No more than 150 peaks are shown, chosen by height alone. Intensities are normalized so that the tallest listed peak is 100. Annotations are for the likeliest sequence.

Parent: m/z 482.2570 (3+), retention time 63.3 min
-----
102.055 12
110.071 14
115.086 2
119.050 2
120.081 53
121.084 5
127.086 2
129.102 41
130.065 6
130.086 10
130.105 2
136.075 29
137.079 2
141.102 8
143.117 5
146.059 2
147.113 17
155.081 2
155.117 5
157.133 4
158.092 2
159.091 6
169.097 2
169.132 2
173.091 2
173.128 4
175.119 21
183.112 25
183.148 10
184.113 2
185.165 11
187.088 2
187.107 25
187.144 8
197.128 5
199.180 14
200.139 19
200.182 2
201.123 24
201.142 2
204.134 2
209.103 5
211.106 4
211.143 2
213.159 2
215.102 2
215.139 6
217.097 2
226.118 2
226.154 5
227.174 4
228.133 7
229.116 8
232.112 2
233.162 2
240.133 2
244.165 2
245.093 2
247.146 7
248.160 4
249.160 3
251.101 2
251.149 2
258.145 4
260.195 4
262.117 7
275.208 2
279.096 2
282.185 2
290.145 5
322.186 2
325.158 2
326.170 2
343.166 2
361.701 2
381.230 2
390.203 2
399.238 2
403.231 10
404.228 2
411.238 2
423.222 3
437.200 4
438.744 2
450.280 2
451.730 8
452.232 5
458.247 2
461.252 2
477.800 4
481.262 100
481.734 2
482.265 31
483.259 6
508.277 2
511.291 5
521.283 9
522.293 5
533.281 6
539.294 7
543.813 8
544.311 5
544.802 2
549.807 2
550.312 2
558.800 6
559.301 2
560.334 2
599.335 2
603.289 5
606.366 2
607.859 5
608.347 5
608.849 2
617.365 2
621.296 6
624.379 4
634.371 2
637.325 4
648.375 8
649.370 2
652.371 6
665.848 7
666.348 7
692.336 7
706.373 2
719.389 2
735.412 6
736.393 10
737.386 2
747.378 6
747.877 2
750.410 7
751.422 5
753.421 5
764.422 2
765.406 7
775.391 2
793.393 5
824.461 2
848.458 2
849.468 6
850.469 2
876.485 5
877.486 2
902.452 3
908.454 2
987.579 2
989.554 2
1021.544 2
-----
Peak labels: a1 102.055; y1-NH3 158.092; W immonium 159.091; y1 175.119; y2 290.145; b3-H2O 325.158; b3 343.166; y3 403.231; b8-NH3^2 404.228; b5-H2O 521.283; b5 539.294; y4-H2O 603.289; y4 621.296; a6 624.379; b6-H2O 634.371; b6 652.371; y5 692.336; b7-H2O 735.412; b7-NH3 736.393; b7 753.421; y6 793.393; b8 824.461
Putative peptide: EGRPVLTAW[Dioxidation]LDR - 0.90
Modified residues: dioxidation on W9
Molecular formula: C63H101N19O20
Precursor error: +1.5 ppm
Share of listed intensity explained: 14%
Cleavages seen: 8 of 11
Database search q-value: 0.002
Protein: glutathione transferase (100118227, A0A7M6UDL9)
Position in protein: 187-198
Measured neutral mass: 1443.749 Da

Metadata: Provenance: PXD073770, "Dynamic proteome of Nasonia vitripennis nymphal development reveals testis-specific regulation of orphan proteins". Source species: Nasonia vitripennis. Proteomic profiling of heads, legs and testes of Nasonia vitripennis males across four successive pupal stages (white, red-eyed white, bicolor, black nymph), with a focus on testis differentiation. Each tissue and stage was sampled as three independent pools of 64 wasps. Peptides were generated by digestion with trypsin. The instrument was Q Exactive HF.